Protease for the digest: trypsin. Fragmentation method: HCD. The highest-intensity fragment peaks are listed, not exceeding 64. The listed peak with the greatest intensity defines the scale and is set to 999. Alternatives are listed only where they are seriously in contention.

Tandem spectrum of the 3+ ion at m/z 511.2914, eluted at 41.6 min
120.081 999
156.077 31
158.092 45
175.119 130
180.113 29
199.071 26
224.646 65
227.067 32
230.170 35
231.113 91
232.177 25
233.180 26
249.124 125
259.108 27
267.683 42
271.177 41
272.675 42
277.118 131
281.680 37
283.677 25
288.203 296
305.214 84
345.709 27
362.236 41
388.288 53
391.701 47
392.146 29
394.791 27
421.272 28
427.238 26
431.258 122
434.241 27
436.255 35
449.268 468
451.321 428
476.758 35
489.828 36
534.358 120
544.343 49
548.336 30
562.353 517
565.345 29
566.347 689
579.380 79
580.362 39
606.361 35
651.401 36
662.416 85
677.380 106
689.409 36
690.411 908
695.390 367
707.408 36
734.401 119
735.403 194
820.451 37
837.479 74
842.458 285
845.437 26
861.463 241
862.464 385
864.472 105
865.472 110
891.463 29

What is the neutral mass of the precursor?
Evaluating 3 × (m/z − 1.00728) gives 1530.852 Da.

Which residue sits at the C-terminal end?
K, lysine.

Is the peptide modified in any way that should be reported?
Yep: a TMTpro tag on the N-terminus and a TMTpro tag on K8.

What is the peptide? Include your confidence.
[TMTpro]-GSLQFEDK[TMTpro] - 99%

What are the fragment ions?
  120.081 immonium F
  690.411 b4
  566.347 y2
  562.353 b3
  449.268 b2
  451.321 y1
  695.390 y3
  842.458 y4
  277.118 int FE
  249.124 int FE-CO
  431.258 b2-H2O
  534.358 a3
  677.380 y3-H2O
  662.416 a4
  305.214 whole tag
  837.479 b5
  544.343 b3-H2O
  362.236 b1
  820.451 b5-NH3
  476.758 y5-H2O++
  548.336 y2-H2O
  392.146 int FED
  421.272 a2
  259.108 int FE-H2O
  283.677 y2++

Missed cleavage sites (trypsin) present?
None present.

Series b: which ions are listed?
b1, b2, b3, b4 and b5.